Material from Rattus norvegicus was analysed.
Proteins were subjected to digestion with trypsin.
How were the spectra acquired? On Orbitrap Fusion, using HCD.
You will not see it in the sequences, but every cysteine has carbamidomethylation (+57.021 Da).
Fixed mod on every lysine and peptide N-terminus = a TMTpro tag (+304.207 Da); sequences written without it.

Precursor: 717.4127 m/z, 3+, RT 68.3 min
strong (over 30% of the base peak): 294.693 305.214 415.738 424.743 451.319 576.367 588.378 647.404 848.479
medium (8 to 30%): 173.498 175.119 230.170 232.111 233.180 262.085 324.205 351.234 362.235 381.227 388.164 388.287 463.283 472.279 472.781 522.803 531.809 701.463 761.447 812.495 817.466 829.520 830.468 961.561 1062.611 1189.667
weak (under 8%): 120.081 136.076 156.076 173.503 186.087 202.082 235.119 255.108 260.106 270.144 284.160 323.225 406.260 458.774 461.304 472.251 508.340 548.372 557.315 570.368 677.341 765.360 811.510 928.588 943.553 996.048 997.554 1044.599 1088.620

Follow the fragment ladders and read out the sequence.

At charge 3+, a precursor m/z of 717.4127 gives a neutral mass of 2149.216 Da.

y fragments, read from the C-terminus, starting with one water and one proton (19.018):
y1 451.319: +432.301 = K(+304.21)
y2 588.378: +137.059 = H
y3 701.463: +113.085 = L/I
y4 829.520: +128.057 = Q
y5 928.588: +99.068 = V
y6 1088.620: +160.032 = C(+57.02)
y7 1189.667: +101.047 = T
The last y ion falls 960.56 short of MH+, which corresponds to residues not identified by this step

Reading the b ions from the N-terminus, with a proton (1.007) as the start:
b1 362.235: +361.228 = G with the terminal +304.21
b2 463.283: +101.048 = T
b3 576.367: +113.084 = L/I
b4 647.404: +71.037 = A
b5 761.447: +114.043 = N
b6 848.479: +87.032 = S
b7 961.561: +113.082 = L/I
b8 1062.611: +101.050 = T

Sequence matched: GTIANSLTCVQLHK (theoretical mass 2149.217 Da). The ladders do not distinguish L from I.

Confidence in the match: 0.99
Ions assigned: y1+ = 451.319, y2+ = 588.378, b3+ = 576.367, b4+ = 647.404, y2++ = 294.693, b6+ = 848.479, intact tag = 305.214, b5+ = 761.447, y3+ = 701.463, b2+ = 463.283, b6-H2O+ = 830.468, b7+ = 961.561, y4+ = 829.520, internal TC = 262.085, b8+ = 1062.611, internal CV-CO = 232.111, y4-NH3+ = 812.495, b1+ = 362.235, y3++ = 351.234, y7+ = 1189.667, internal CVQ = 388.164, a3+ = 548.372, b8-H2O+ = 1044.599, internal AN = 186.087, internal NS = 202.082, internal CV = 260.106, b7-H2O+ = 943.553, y2-H2O+ = 570.368, y4-H2O+ = 811.510, y5+ = 928.588, y6+ = 1088.620